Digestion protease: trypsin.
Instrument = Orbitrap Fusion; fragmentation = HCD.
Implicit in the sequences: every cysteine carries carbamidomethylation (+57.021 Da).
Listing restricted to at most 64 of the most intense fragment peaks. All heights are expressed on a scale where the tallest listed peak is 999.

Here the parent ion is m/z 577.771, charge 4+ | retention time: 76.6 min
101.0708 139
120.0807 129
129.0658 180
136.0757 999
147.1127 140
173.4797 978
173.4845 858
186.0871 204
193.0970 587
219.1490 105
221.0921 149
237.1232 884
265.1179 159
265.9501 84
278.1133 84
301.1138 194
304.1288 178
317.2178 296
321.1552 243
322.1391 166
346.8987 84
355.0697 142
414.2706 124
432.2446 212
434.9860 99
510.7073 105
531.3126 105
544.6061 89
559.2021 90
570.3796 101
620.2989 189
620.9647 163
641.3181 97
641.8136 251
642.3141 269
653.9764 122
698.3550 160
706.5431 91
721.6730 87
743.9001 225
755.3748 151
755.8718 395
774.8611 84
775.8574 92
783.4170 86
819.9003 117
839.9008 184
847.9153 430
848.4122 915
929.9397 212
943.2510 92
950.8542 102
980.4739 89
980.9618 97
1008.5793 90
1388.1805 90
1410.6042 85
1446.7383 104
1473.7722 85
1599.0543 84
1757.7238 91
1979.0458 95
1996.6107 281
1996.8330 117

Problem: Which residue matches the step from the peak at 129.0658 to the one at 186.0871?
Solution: The gap equals 57.0213 and corresponds to glycine (G), which has a residue mass of 57.0215.

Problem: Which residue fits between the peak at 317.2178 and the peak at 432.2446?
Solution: The residue matching the gap of 115.0268 is asparagine (N) with deamidation, residue mass 115.0269.

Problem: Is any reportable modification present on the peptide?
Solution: Modified: yes (deamidation on N18).

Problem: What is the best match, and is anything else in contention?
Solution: {"GAGYTYGQDISEHFNHVN[Deamidated]GLK": "firm, 99%"}

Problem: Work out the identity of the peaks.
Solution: 101.07 a2 | 120.08 imm F | 129.07 b2 | 136.08 imm Y | 147.11 y1 | 186.09 b3 | 301.11 internal GQD | 304.13 internal GYT-H2O | 317.22 y3 | 322.14 internal GYT | 432.24 y4 | 531.31 y5 | 620.30 y16+++ | 641.81 y11++ | 642.31 y11++ 13C | 653.98 y17+++ | 698.36 y12++ | 755.87 y13++ | 819.90 y14++ | 839.90 y15-NH3++ | 848.41 y15++ | 929.94 y16++ | 980.47 y17++